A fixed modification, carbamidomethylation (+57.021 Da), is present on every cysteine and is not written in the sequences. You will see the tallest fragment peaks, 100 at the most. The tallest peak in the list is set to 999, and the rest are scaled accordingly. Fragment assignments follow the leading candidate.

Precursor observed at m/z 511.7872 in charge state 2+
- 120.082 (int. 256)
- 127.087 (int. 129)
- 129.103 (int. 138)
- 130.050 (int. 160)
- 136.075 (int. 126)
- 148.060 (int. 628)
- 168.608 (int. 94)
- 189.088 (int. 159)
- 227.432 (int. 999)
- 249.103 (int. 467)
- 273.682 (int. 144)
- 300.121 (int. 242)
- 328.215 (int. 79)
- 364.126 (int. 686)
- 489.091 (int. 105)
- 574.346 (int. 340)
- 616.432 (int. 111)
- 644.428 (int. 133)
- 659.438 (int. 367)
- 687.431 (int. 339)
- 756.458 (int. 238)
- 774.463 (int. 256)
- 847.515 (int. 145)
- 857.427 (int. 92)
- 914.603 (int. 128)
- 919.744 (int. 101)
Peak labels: 148.06 y1 +E; 574.35 b4; 687.43 b5 +L; 774.46 b6 +S; 130.05 y1-H2O; 756.46 b6-H2O; 659.44 a5; 120.08 immonium F
Match: K(carb)RVFLSTE
Chance of being right: 90%
Elemental formula: C45H75N13O14
Precursor mass error: +4.1 ppm
Matched intensity: 39%
Measured neutral mass: 1021.560 Da
Stretches of unproven order: K1-F4

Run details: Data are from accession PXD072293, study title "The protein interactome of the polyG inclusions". Species sampled: Homo sapiens. Sample conditions: strain: HEK293T; material: cells; genotype: nuclear polyG-EGFP overexpression; treatment: transfection with polyG-EGFP plasmid; time: 48 hours post transfection; extract: purified sarcosyl-insoluble inclusion fraction. Proteolytic enzyme: trypsin. MS2 spectra: HCD, acquired on timsTOF Pro.